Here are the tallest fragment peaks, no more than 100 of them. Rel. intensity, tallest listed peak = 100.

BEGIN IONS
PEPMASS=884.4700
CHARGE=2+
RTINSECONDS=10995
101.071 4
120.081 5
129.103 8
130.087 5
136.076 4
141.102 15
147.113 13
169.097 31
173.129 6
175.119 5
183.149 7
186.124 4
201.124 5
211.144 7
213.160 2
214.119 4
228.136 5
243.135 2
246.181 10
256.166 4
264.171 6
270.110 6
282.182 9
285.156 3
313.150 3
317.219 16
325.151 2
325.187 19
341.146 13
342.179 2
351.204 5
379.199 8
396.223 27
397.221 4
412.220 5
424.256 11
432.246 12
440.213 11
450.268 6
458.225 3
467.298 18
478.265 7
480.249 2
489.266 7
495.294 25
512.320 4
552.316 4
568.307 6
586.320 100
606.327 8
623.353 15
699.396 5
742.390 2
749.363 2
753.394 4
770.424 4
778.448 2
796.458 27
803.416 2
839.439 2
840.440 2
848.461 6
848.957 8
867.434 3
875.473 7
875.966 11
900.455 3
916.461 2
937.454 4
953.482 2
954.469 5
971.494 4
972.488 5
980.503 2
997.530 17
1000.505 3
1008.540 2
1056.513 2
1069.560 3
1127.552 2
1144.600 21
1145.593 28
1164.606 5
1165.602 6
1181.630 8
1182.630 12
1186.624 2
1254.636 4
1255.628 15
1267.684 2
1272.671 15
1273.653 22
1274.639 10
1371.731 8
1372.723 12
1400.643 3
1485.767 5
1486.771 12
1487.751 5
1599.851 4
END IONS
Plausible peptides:
- APLNVQFNSPLPGDAVK with an M+1 precursor [90%]
Mods: none | Source protein: Filamin-B (FLNB, O75369) | Location: 878-894 | Protein's organism: Homo sapiens | Observed mass: 1766.925 Da (M+1 peak)
Peak identities: 101.071 = immonium Q, 120.081 = immonium F, 129.103 = y1-H2O, 130.087 = y1-NH3, 141.102 = a2, 147.113 = y1, 169.097 = b2, 183.149 = int(PL-CO), 186.124 = int(NV-CO), 211.144 = int(PL), 214.119 = int(NV), 228.136 = int(LN), 246.181 = y2, 264.171 = b3-H2O, 270.110 = int(PGD), 282.182 = b3, 317.219 = y3, 325.187 = int(PLN), 341.146 = int(PGDA), 342.179 = int(NVQ), 379.199 = b4-NH3, 396.223 = b4, 412.220 = int(NSPL), 424.256 = int(PLNV), 432.246 = y4, 440.213 = int(PGDAV), 467.298 = a5, 478.265 = b5-NH3, 480.249 = int(PLPGD), 489.266 = y5, 495.294 = b5, 552.316 = int(PLNVQ), 568.307 = y6-H2O, 586.320 = y6, 606.327 = b6-NH3, 623.353 = b6, 699.396 = y7, 753.394 = b7-NH3, 770.424 = b7, 778.448 = y8-H2O, 796.458 = y8, 848.461 = y16^2, 848.957 = y16^2+i, 867.434 = b8-NH3, 875.473 = precursor-NH3^2, 953.482 = b9-H2O, 954.469 = b9-NH3, 971.494 = b9, 980.503 = y10-NH3, 997.530 = y10, 1144.600 = y11, 1145.593 = y11+i, 1164.606 = b11-NH3, 1165.602 = b11-NH3+i, 1181.630 = b11, 1182.630 = b11+i, 1254.636 = y12-H2O, 1255.628 = y12-NH3, 1272.671 = y12, 1371.731 = y13, 1372.723 = y13+i, 1485.767 = y14, 1486.771 = y14+i

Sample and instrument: Material from Homo sapiens was analysed. Experimental condition: material: cell line. Protein digestion was performed with trypsin. Fragmented by HCD.